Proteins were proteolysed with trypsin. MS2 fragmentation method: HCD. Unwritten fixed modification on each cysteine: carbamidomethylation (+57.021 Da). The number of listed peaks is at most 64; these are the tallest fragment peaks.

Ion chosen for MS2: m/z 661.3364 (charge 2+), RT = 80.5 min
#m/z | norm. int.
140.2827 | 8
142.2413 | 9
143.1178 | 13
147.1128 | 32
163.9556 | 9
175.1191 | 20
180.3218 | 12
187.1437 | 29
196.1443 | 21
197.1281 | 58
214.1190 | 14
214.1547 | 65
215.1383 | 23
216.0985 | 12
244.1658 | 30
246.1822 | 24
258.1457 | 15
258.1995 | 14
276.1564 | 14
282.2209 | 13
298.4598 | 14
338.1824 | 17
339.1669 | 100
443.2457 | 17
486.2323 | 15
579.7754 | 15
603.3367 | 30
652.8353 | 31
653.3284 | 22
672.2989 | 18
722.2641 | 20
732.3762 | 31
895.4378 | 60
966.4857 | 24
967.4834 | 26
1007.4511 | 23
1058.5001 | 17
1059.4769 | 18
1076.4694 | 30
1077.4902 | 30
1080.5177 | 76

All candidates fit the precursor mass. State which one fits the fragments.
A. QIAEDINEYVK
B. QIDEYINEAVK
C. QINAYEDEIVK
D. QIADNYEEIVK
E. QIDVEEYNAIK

QINAYEDEIVK, option C. b and y ions matched: 4 for A, 4 for B, 8 for C, 4 for D and 2 for E.

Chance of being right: 99%
Ions assigned: [(339.1669, "b3-NH3"), (1080.5177, "y9"), (214.1547, "a2"), (895.4378, "y7"), (147.1128, "y1"), (732.3762, "y6"), (1076.4694, "b9"), (603.3367, "y5"), (967.4834, "y8 iso1"), (246.1822, "y2"), (966.4857, "y8"), (1059.4769, "b9-NH3"), (338.1824, "b3-H2O")]